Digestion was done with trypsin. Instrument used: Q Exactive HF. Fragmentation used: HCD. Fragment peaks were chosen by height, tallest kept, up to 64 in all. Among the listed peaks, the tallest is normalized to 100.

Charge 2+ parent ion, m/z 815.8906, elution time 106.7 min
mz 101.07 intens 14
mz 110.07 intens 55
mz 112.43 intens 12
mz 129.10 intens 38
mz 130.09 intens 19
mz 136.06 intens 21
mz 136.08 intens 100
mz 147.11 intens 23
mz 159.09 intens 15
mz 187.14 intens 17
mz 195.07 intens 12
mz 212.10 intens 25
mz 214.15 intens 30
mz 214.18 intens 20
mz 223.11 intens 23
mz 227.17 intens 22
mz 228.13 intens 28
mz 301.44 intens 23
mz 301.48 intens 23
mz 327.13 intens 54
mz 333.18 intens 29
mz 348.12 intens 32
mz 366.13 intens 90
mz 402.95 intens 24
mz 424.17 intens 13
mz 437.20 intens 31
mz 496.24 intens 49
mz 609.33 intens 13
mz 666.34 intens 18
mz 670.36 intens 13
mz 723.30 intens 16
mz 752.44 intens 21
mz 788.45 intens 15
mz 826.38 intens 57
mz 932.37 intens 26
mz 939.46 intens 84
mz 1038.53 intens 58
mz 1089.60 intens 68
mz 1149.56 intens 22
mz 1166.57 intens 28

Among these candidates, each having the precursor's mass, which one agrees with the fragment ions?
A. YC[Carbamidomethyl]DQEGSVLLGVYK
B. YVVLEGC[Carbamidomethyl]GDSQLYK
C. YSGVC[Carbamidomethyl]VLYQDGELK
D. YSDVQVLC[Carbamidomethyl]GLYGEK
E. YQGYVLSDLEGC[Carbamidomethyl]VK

(D)
The number of matched b and y ions is 1 for A, 1 for B, 1 for C, 10 for D and 1 for E.

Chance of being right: 0.99
Matched peaks: 136.08 -> imm(Y), 366.13 -> b3, 939.46 -> y8, 1038.53 -> y9, 826.38 -> y7, 496.24 -> y4, 129.10 -> y1-H2O, 348.12 -> b3-H2O, 333.18 -> y3, 228.13 -> int VQ, 1166.57 -> y10, 147.11 -> y1, 223.11 -> a2, 1149.56 -> y10-NH3, 130.09 -> y1-NH3, 666.34 -> y6, 101.07 -> imm(Q), 609.33 -> y5